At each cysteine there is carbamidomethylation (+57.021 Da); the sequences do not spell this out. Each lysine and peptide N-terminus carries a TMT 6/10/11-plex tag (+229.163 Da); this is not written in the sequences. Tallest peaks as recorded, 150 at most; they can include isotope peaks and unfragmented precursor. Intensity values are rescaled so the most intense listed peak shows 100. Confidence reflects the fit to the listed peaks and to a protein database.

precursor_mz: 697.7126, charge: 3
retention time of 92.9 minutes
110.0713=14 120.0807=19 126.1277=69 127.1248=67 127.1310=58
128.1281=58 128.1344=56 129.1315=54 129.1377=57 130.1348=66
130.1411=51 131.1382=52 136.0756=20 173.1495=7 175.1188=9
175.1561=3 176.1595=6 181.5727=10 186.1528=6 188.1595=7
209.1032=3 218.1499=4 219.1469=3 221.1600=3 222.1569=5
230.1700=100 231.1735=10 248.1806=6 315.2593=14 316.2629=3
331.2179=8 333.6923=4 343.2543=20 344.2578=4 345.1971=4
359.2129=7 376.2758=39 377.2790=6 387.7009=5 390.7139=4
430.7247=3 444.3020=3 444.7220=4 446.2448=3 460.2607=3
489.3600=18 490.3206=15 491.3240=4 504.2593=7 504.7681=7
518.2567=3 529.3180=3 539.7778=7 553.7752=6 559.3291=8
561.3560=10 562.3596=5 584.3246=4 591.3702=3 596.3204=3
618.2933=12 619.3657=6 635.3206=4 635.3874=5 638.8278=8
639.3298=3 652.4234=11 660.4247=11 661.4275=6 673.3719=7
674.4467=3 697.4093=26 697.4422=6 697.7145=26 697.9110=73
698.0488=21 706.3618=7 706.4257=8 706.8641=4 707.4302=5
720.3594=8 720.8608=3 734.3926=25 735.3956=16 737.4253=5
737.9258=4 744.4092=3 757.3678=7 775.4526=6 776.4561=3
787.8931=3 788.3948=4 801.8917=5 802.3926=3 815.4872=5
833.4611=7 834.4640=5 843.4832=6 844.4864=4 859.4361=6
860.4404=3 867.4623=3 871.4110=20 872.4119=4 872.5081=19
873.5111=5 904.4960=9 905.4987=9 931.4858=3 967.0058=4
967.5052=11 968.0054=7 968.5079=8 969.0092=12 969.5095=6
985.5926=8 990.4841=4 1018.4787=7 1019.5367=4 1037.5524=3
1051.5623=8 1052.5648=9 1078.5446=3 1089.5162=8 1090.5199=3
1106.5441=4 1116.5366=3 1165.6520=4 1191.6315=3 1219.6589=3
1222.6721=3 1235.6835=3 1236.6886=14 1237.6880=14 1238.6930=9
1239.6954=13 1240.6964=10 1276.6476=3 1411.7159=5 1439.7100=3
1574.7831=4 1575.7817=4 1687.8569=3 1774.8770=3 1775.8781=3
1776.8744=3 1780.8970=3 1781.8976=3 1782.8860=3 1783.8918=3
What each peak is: 120.0807 = immonium F | 126.1277 = reporter ion | 127.1248 = reporter ion | 127.1310 = reporter ion | 128.1281 = reporter ion | 128.1344 = reporter ion | 129.1315 = reporter ion | 129.1377 = reporter ion | 130.1348 = reporter ion | 130.1411 = reporter ion | 131.1382 = reporter ion | 136.0756 = immonium Y | 230.1700 = cleaved tag | 231.1735 = cleaved tag iso1 | 331.2179 = a1 | 359.2129 = b1 | 376.2758 = y1 | 377.2790 = y1 iso1 | 387.7009 = b5(2+) | 444.7220 = b6(2+) | 446.2448 = b2 | 489.3600 = y2 | 518.2567 = b7(2+) | 553.7752 = b8(2+) | 618.2933 = b4 | 638.8278 = b10(2+) | 639.3298 = b10(2+) iso1 | 652.4234 = y3 | 697.7145 = p(3+) | 698.0488 = p(3+) iso1 | 720.3594 = b11(2+) | 720.8608 = b11(2+) iso1 | 737.4253 = y10(2+) | 737.9258 = y10(2+) iso1 | 757.3678 = b5-17 | 801.8917 = b12(2+) | 802.3926 = b12(2+) iso1 | 815.4872 = y4 | 871.4110 = b6-17 | 872.4119 = b6-17 iso1 | 872.5081 = y5 | 873.5111 = y5 iso1 | 985.5926 = y6 | 1018.4787 = b7-17 | 1078.5446 = a8 | 1089.5162 = b8-17 | 1090.5199 = b8-17 iso1 | 1106.5441 = b8 | 1276.6476 = b10 | 1411.7159 = a11 | 1439.7100 = b11
Top hit: ESGDRNFAIGYYLK [very high]
Modifications: only the fixed ones; Elemental formula: C90[13C]8H149N21[15N]2O27; Precursor error: -2.0 ppm; Cleavages seen: 12 of 13
Probably mixed in: LFEDVANK, 2+, precursor 697.41. Ions: 490.3206 = b2 | 561.3560 = y3 | 619.3657 = b3 | 660.4247 = y4 | 734.3926 = b4 | 775.4526 = y5 | 833.4611 = b5 | 904.4960 = b6 | 1051.5623 = y7

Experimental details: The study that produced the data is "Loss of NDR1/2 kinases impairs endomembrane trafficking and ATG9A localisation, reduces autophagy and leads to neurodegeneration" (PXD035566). The sample material stems from Mus musculus. Peptides were generated by digestion with trypsin. Instrument: Orbitrap Eclipse; fragmentation: HCD.